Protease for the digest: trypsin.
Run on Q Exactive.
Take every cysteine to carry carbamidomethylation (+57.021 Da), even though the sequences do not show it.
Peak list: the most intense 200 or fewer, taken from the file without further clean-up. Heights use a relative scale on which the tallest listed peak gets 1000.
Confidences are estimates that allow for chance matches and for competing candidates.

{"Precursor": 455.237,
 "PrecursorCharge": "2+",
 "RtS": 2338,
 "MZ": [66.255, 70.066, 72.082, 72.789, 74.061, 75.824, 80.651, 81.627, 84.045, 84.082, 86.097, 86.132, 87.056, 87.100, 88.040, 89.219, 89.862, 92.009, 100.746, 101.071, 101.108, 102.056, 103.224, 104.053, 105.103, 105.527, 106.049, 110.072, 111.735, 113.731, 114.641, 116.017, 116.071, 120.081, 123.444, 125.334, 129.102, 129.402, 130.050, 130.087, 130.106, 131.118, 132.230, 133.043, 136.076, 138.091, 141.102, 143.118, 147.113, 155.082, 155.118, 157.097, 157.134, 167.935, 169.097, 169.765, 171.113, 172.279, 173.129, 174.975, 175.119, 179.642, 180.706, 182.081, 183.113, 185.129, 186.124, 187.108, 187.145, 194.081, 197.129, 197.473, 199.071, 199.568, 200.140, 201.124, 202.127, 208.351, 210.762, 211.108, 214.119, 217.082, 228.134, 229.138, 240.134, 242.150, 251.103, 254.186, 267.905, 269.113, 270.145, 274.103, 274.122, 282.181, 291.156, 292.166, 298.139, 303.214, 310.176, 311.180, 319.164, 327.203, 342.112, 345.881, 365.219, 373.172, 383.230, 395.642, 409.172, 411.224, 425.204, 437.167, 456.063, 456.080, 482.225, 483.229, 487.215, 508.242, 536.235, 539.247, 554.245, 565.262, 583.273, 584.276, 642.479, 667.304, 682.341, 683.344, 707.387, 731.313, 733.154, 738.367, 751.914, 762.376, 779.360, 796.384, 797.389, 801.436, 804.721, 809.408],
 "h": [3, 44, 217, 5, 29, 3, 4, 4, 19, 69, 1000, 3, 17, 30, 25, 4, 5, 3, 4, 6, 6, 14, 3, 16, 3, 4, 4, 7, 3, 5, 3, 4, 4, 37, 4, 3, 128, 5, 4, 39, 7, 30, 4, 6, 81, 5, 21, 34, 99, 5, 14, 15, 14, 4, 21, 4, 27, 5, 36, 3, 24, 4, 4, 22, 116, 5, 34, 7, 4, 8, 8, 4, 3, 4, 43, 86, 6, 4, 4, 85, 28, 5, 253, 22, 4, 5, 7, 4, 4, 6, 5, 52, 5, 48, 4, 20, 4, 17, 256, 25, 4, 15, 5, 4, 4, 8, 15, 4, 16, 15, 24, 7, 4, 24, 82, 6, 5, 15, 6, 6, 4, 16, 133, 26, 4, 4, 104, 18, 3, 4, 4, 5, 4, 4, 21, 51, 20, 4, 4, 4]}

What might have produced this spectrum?
LNVTGDYK
ID confidence: confident, 99%
Lower-ranked matches: none

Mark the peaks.
86.097 -> Imm-L/I, 310.176 -> y2, 228.134 -> b2, 72.082 -> Imm-V, 583.273 -> y5, 129.102 -> y1-H2O, 183.113 -> internal VT-H2O, 682.341 -> y6, 147.113 -> y1, 201.124 -> internal VT, 211.108 -> b2-NH3, 482.225 -> y4, 136.076 -> Imm-Y, 84.082 -> Imm-K-NH3, 274.103 -> internal TGD, 796.384 -> y7, 200.140 -> a2, 130.087 -> y1-NH3, 173.129 -> internal VT-CO, 186.124 -> internal NV-CO, 87.100 -> Imm-L/I+i, 74.061 -> Imm-T, 214.119 -> internal NV, 584.276 -> y5+i, 88.040 -> Imm-D, 311.180 -> y2+i, 425.204 -> y3, 229.138 -> b2+i, 779.360 -> y7-NH3, 292.166 -> y2-H2O, 797.389 -> y7+i, 683.344 -> y6+i, 87.056 -> Imm-N, 565.262 -> y5-H2O, 327.203 -> b3, 411.224 -> b4-NH3, 373.172 -> internal VTGD, 437.167 -> internal TGDY, 483.229 -> y4+i, 202.127 -> internal VT+i, 101.108 -> Imm-K
Another precursor seems to contribute: VAAIEDYK, charge 2, m/z 454.74; its peaks: 171.113 -> b2, 242.150 -> b3, 554.245 -> y4, 738.367 -> y6, 809.408 -> y7